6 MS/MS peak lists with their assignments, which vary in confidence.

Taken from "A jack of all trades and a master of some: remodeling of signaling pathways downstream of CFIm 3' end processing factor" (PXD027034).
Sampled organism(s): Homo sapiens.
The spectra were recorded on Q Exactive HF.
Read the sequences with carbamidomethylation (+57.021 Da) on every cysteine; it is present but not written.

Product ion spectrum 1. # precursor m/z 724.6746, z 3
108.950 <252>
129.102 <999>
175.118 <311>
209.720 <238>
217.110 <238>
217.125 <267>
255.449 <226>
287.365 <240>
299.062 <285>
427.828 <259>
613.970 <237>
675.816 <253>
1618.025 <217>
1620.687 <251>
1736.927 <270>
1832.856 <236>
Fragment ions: none made
ID: unassigned
Precursor neutral mass: 2171.002 Da

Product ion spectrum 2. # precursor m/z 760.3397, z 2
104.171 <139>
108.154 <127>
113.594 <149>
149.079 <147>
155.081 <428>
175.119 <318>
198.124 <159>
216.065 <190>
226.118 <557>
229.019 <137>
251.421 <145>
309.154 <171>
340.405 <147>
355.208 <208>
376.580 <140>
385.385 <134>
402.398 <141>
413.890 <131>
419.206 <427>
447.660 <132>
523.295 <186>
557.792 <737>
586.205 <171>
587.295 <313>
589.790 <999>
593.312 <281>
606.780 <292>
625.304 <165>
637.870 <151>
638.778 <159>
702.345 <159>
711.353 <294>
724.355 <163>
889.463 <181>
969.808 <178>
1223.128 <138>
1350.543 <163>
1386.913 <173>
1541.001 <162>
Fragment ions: none made
ID: not identified
Precursor neutral mass: 1518.665 Da

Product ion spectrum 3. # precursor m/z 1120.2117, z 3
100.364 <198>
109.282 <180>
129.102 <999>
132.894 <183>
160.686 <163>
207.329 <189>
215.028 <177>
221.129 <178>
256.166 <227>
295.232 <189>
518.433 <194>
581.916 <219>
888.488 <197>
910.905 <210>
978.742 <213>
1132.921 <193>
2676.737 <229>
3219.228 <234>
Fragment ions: none made
ID: no peptide assigned
Precursor neutral mass: 3357.613 Da

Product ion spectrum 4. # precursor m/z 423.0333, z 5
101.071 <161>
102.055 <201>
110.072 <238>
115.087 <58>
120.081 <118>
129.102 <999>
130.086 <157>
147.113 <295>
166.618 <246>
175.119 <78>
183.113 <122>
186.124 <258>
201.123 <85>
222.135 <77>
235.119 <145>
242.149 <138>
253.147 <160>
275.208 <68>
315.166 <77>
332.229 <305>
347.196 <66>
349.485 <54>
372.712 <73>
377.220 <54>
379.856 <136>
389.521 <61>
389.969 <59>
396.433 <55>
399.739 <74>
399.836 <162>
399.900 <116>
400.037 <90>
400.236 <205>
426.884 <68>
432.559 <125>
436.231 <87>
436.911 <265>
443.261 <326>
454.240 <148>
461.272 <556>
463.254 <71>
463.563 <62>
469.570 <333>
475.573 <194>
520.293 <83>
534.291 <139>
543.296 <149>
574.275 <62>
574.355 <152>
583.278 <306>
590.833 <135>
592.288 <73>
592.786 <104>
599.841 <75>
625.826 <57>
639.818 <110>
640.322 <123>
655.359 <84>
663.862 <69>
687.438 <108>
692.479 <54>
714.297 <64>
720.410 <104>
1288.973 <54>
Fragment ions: 147.113 = y1 +K; 275.208 = y2 +K; 332.229 = y3 +G; 166.618 = y3²⁺; 461.272 = y4 +E; 574.355 = y5 +I; 687.438 = y6 +L; 592.288 = b10²⁺; 475.573 = b12³⁺ +LQ; 129.102 = y1-H2O; 130.086 = y1-NH3; 443.261 = y4-H2O; 222.135 = y4-H2O²⁺; 399.739 = y7-NH3²⁺; 454.240 = b4-H3PO4; 543.296 = b10-H3PO4²⁺; 583.278 = b10-H2O²⁺; 599.841 = b11-H3PO4²⁺; 639.818 = b11-H2O²⁺; 663.862 = b12-H3PO4²⁺; 720.410 = b13-H3PO4²⁺; 102.055 = a1; 201.123 = a2; 186.124 = int GK; 235.119 = int PH; 242.149 = int LQ; 315.166 = int EGK; 101.071 = imm(Q); 110.072 = imm(H); 592.786 = b10²⁺ 13C; 640.322 = b11-H2O²⁺ 13C
ID: EVRS[Phospho]PTKAPHLQLIEGKK
Assignment confidence: 95%
Other contenders: EVRSPT[Phospho]KAPHLQLIEGKK 5%
Modified residues: phosphorylation on S4; Organism: Homo sapiens; Precursor neutral mass: 2110.130 Da

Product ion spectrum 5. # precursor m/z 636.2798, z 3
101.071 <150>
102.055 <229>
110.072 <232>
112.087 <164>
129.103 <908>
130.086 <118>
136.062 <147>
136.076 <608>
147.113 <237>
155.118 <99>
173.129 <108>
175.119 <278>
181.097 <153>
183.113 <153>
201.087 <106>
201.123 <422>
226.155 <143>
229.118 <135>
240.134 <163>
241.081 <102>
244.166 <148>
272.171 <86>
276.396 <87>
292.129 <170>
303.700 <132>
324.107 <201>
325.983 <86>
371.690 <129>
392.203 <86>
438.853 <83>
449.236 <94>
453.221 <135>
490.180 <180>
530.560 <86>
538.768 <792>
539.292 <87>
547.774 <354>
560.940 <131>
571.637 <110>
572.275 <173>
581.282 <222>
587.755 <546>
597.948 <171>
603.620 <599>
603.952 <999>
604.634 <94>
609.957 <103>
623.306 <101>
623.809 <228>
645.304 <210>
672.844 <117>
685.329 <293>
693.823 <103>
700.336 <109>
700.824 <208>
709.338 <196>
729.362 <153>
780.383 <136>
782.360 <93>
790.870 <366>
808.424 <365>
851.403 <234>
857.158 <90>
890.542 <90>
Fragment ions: 175.119 = y1 +R; 229.118 = b2 +EV; 685.329 = y7-H3PO4; 371.690 = y8-H3PO4²⁺; 453.221 = y9-H3PO4²⁺; 581.282 = y11-H3PO4²⁺; 645.304 = y12-H3PO4²⁺; 709.338 = y13-H3PO4²⁺; 790.870 = y14-H3PO4²⁺; 102.055 = a1; 201.123 = a2; 603.620 = p-H3PO4³⁺; 101.071 = imm(Q); 112.087 = imm(R-NH3); 136.076 = imm(Y); 603.952 = p-H3PO4³⁺ 13C
ID: EVYQQQQYGS[Phospho]GGRGNR
Assignment confidence: 99%
Modified residues: phosphorylation on S10; Organism: Homo sapiens; Precursor neutral mass: 1905.818 Da

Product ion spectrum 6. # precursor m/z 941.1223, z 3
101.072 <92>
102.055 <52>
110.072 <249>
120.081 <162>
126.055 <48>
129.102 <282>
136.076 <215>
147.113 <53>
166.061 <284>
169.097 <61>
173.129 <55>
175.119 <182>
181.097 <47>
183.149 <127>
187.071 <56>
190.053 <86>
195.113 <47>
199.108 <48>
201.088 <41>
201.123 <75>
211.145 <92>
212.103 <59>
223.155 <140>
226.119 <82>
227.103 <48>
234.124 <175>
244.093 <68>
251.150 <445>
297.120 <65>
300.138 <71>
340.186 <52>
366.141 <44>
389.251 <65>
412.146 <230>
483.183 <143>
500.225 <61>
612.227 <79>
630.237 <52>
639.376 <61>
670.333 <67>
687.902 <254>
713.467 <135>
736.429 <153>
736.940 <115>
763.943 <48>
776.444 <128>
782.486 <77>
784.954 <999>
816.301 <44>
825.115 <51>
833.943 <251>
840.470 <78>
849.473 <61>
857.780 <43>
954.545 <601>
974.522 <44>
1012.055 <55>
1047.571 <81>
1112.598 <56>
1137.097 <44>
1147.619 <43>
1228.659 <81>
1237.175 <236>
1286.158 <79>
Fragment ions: none made
ID: unassigned
Precursor neutral mass: 2820.345 Da